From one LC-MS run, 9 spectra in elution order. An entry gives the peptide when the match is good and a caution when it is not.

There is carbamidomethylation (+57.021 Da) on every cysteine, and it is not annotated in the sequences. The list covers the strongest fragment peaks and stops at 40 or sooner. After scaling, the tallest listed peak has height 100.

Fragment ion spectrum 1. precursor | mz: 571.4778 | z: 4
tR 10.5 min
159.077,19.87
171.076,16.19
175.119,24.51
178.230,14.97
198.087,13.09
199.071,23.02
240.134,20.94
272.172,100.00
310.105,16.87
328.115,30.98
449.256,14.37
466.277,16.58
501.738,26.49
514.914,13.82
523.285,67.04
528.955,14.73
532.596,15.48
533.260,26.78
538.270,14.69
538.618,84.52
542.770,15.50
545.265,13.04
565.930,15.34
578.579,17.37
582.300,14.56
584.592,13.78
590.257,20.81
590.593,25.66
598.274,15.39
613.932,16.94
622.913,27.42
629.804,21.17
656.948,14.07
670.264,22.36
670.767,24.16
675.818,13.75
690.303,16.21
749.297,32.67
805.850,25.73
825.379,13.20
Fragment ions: 175.119 -> y1 | 272.172 -> y2 | 545.265 -> y5 | 501.738 -> y9++ | 622.913 -> y17+++ | 690.303 -> y12-H2O++ | 805.850 -> y15-H3PO4++ | 199.071 -> b2-H2O | 328.115 -> b3-H2O
Candidates, best first:
* ESEAGTGS[Phospho]SEHEDGEREGSPR	very low, 30%
* ESEAGTGSS[Phospho]EHEDGEREGSPR	very low, 25%
* ESEAGTGSSEHEDGEREGS[Phospho]PR	very low, 15%
* ES[Phospho]EAGTGSSEHEDGEREGSPR	very low, 10%
Positional isomers that this scan does not fully resolve.
Organism: Mus musculus

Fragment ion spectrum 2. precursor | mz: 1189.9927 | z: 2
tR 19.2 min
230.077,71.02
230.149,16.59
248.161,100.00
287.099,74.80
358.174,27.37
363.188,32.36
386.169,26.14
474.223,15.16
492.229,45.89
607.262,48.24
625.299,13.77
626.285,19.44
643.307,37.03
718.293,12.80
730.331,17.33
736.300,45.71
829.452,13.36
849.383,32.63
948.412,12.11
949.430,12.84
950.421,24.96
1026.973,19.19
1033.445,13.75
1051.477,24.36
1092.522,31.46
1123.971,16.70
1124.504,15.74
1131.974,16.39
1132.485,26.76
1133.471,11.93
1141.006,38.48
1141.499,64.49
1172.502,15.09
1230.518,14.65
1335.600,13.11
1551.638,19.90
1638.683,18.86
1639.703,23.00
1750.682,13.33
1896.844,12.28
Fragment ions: 248.161 -> y2 | 363.188 -> y3 | 492.229 -> y4 | 607.262 -> y5 | 736.300 -> y6 | 849.383 -> y7 | 950.421 -> y8 | 1051.477 -> y9 | 230.077 -> b2 | 287.099 -> b3 | 386.169 -> b4 | 643.307 -> b6 | 730.331 -> b7 | 1033.445 -> b10 | 230.149 -> y2-H2O | 474.223 -> y4-H2O | 718.293 -> y6-H2O | 1335.600 -> y12-H3PO4 | 1638.683 -> y15-H3PO4 | 948.412 -> y17-H3PO4++ | 1123.971 -> y20-H2O++ | 625.299 -> b6-H2O | 626.285 -> b6-NH3 | 1230.518 -> b12-H3PO4 | 358.174 -> a4 | 1141.006 -> prec-H3PO4++ | 1141.499 -> prec-H3PO4++ isotope
Candidates, best first:
* NDGVKESSEST[Phospho]NTTIEDEDTK	moderate, 70%
* NDGVKESSES[Phospho]TNTTIEDEDTK	very low, 15%
* NDGVKESS[Phospho]ESTNTTIEDEDTK	very low, 5%
Positional isomers that this scan does not fully resolve.
Organism: Mus musculus

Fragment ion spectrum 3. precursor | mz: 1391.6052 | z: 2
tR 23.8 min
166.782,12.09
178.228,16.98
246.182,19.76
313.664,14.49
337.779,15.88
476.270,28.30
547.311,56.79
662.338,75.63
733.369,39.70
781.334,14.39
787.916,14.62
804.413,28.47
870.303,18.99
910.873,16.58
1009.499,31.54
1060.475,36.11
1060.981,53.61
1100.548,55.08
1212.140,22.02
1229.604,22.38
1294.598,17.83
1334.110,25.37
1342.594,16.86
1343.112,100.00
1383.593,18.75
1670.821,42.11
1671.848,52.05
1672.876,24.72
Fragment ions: 246.182 -> y2 | 476.270 -> y4 | 547.311 -> y5 | 662.338 -> y6 | 733.369 -> y7 | 804.413 -> y8 | 1100.548 -> y11 | 1229.604 -> y12 | 1670.821 -> y16
Candidates, best first:
* AEGAGTEEEGT[Phospho]PKESEPQAAADATEVK	low, 60%
* AEGAGT[Phospho]EEEGTPKESEPQAAADATEVK	very low, 20%
* AEGAGTEEEGTPKES[Phospho]EPQAAADATEVK	very low, 5%
Positional isomers that this scan does not fully resolve.
Organism: Mus musculus

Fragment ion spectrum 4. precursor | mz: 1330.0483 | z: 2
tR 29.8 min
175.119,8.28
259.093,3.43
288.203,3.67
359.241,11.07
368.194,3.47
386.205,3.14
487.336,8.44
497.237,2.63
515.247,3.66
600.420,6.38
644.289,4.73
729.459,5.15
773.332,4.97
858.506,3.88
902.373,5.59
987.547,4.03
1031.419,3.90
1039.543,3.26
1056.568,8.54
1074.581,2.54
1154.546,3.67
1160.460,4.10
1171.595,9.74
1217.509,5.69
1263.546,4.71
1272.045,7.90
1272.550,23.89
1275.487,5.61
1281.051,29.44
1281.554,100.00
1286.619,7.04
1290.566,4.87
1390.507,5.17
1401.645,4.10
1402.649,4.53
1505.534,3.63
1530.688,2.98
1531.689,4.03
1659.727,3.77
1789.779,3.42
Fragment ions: 175.119 -> y1 | 288.203 -> y2 | 359.241 -> y3 | 487.336 -> y4 | 600.420 -> y5 | 729.459 -> y6 | 858.506 -> y7 | 987.547 -> y8 | 1154.546 -> y9 | 386.205 -> b4 | 515.247 -> b5 | 644.289 -> b6 | 773.332 -> b7 | 902.373 -> b8 | 1031.419 -> b9 | 1160.460 -> b10 | 1275.487 -> b11 | 1390.507 -> b12 | 1505.534 -> b13 | 1056.568 -> y9-H3PO4 | 1171.595 -> y10-H3PO4 | 1286.619 -> y11-H3PO4 | 1401.645 -> y12-H3PO4 | 1530.688 -> y13-H3PO4 | 1659.727 -> y14-H3PO4 | 368.194 -> b4-H2O | 497.237 -> b5-H2O | 1281.051 -> prec-H3PO4++ | 259.093 -> EE internal | 1402.649 -> y12-H3PO4 isotope | 1531.689 -> y13-H3PO4 isotope
Candidates, best first:
* KGAEEEEEEEDDDS[Phospho]EEEIKAIR	very high, 99%
Precursor error: +4.3 ppm
Matched intensity: 54%
Organism: Mus musculus

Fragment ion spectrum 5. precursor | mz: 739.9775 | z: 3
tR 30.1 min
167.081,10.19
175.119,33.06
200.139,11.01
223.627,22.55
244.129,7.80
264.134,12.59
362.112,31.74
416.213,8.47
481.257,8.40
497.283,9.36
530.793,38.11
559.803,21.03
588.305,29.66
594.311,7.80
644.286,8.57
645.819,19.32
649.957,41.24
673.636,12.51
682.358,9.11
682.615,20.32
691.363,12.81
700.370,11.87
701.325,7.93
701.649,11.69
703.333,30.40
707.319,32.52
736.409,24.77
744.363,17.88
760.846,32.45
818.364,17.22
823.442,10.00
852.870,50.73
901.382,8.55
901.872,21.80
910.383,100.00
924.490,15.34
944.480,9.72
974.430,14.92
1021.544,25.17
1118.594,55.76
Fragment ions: 175.119 -> y1 | 223.627 -> y3++ | 481.257 -> y8++ | 530.793 -> y9++ | 588.305 -> y10++ | 645.819 -> y11++ | 703.333 -> y12++ | 760.846 -> y13++ | 818.364 -> y14++ | 682.615 -> y17+++ | 416.213 -> b4 | 744.363 -> y6-NH3 | 944.480 -> y8-NH3 | 852.870 -> y15-H3PO4++ | 910.383 -> y16-H3PO4++ | 974.430 -> y17-H3PO4++ | 707.319 -> prec-H3PO4+++ | 200.139 -> AK internal | 244.129 -> KD internal
Candidates, best first:
* TAKDS[Phospho]DDDDDVTVTVDRDR	very high, 99%
Precursor error: +1.6 ppm
Matched intensity: 58%
Organism: Mus musculus

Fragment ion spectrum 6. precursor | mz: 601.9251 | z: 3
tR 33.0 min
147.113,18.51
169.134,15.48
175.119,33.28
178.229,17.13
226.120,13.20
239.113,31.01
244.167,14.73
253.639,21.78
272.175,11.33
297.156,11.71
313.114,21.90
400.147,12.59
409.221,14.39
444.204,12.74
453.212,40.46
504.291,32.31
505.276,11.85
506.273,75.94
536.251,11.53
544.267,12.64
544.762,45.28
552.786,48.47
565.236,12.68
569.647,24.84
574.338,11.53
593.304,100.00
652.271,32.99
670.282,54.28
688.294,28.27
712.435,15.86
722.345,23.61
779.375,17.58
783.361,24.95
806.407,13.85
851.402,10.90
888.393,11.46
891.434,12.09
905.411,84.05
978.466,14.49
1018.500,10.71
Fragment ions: 175.119 -> y1 | 409.221 -> y3 | 506.273 -> y4 | 253.639 -> y4++ | 593.304 -> y5 | 297.156 -> y5++ | 722.345 -> y6 | 779.375 -> y7 | 239.113 -> b2 | 688.294 -> b7 | 905.411 -> y9-H3PO4 | 453.212 -> y9-H3PO4++ | 1018.500 -> y10-H3PO4 | 670.282 -> b7-H2O | 783.361 -> b8-H2O
Candidates, best first:
* THSTSSSIGS[Phospho]GESPFSR	very high, 99%
Precursor error: +3.5 ppm
Matched intensity: 55%
Organism: Mus musculus

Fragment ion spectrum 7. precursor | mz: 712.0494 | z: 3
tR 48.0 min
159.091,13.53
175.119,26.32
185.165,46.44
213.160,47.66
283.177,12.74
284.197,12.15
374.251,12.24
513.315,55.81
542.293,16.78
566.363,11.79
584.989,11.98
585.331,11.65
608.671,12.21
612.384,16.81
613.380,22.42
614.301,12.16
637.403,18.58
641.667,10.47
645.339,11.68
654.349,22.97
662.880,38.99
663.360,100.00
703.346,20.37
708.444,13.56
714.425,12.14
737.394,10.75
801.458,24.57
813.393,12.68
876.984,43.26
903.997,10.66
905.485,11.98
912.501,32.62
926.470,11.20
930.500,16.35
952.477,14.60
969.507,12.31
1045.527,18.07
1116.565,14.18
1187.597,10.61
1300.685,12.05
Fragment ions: 175.119 -> y1 | 374.251 -> y3 | 213.160 -> b2 | 284.197 -> b3 | 566.363 -> b6 | 613.380 -> y6-H3PO4 | 714.425 -> y7-H3PO4 | 801.458 -> y8-H3PO4 | 930.500 -> y9-H3PO4 | 1045.527 -> y10-H3PO4 | 1116.565 -> y11-H3PO4 | 1187.597 -> y12-H3PO4 | 1300.685 -> y13-H3PO4 | 876.984 -> y18-H3PO4++ | 912.501 -> y19-H3PO4++ | 952.477 -> y19-H2O++ | 185.165 -> a2 | 283.177 -> PGK internal
Candidates, best first:
* IVAPGKGILAADESTGS[Phospho]IAKR	high, 95%
Precursor error: +3.2 ppm
Matched intensity: 46%

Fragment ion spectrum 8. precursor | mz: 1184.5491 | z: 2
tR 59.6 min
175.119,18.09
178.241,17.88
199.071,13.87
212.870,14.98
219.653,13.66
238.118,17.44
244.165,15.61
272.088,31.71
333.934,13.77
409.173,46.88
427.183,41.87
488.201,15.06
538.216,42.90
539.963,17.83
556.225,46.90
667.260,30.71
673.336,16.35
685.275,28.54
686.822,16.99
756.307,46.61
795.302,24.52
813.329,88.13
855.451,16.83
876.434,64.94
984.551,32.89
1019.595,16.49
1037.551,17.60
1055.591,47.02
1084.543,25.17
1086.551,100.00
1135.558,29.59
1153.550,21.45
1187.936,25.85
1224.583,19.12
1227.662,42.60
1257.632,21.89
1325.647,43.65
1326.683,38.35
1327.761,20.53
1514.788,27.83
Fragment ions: 244.165 -> y2 | 1153.550 -> y11 | 1224.583 -> y12 | 1325.647 -> y13 | 427.183 -> b4 | 556.225 -> b5 | 685.275 -> b6 | 756.307 -> b7 | 813.329 -> b8 | 984.551 -> y10-H3PO4 | 1055.591 -> y11-H3PO4 | 1227.662 -> y13-H3PO4 | 1514.788 -> y16-H3PO4 | 409.173 -> b4-H2O | 538.216 -> b5-H2O | 667.260 -> b6-H2O | 795.302 -> b8-H2O | 1135.558 -> prec-H3PO4++
Candidates, best first:
* [Gln->pyro-Glu]-QVDTEEAGMVTAATASNVKAS[Phospho]PK	moderate, 80%
* [Gln->pyro-Glu]-QVDTEEAGMVTAATAS[Phospho]NVKASPK	very low, 5%
Positional isomers that this scan does not fully resolve.
Organism: Mus musculus

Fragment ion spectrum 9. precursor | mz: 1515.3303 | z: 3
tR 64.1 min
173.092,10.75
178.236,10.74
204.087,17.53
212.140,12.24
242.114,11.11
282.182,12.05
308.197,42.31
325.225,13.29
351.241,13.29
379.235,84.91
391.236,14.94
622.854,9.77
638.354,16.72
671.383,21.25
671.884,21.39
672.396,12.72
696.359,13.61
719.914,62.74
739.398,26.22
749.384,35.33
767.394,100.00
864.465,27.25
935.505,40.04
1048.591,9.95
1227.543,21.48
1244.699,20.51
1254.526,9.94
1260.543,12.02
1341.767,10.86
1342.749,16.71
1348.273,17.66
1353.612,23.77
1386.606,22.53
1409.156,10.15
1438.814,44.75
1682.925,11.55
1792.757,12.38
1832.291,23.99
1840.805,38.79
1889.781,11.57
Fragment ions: 864.465 -> y7 | 935.505 -> y8 | 1048.591 -> y9 | 1244.699 -> y11 | 622.854 -> y11++ | 1341.767 -> y12 | 671.383 -> y12++ | 1438.814 -> y13 | 719.914 -> y13++ | 173.092 -> b2 | 696.359 -> b7 | 767.394 -> b8 | 1227.543 -> b12 | 242.114 -> b3-H2O | 749.384 -> b8-H2O | 739.398 -> a8 | 282.182 -> PLA internal | 308.197 -> PPL internal | 379.235 -> PPLA internal | 391.236 -> PPPV internal | 671.884 -> y12++ isotope
Candidates, best first:
* TASEPPLAPPVS[Phospho]EEEDEEEEEEEDDNEPPPVIAPRPEHTK	high, 90%
Precursor error: +2.0 ppm
Matched intensity: 68%
Organism: Mus musculus

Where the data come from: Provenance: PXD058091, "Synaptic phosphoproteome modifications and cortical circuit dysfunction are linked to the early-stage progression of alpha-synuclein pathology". The sample under study is from Mus musculus. Sample details: strain: C57; material: sensorimotor cortex homogenate; treatment: monomeric alpha-synuclein (control); time: 3 months post-injection; extract: phosphopeptide enrichment (PolyMAC). Proteins were subjected to digestion with trypsin. Spectra from Orbitrap Fusion Lumos, fragmentation method HCD.